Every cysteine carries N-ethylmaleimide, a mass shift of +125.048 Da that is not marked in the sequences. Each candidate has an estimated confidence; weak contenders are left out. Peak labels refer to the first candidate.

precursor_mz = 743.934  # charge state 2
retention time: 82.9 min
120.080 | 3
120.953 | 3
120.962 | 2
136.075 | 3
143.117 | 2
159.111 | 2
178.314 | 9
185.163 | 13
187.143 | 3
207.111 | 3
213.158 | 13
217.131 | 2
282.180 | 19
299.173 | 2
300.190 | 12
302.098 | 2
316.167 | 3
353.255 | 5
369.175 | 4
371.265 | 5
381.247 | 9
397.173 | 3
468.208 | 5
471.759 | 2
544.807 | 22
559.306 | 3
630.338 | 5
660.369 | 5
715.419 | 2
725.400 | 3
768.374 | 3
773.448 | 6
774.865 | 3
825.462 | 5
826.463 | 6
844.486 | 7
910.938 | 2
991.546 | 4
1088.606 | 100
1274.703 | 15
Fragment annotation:
mz,ion
660.369,y6
773.448,y7 +L
844.486,y8 +A
991.546,y9 +F
1088.606,y10 +P
544.807,y10^2
1274.703,y12 +SV
213.158,b2 +LV
300.190,b3 +S
826.463,y8-H2O
282.180,b3-H2O
381.247,b4-H2O
185.163,a2
316.167,int(PFA)
120.080,immonium F
What it could be:
1) LVSVPFALTGEVVR	0.99
Chemical formula: C69H115N17O19
Theoretical neutral mass: 1485.8555 Da
Matched intensity: 74%
Bond coverage: 7 of 13
Neutral mass: 1485.853 Da

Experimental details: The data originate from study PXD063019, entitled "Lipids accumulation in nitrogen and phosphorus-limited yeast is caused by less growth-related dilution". The study covers Yarrowia lipolytica and Rhodotorula toruloides. Sample details: strain: IFO0880; material: cells; method: label-free data-dependent acquisition, Orbitrap Fusion Lumos. enzyme=trypsin. Precursor fragmentation: HCD.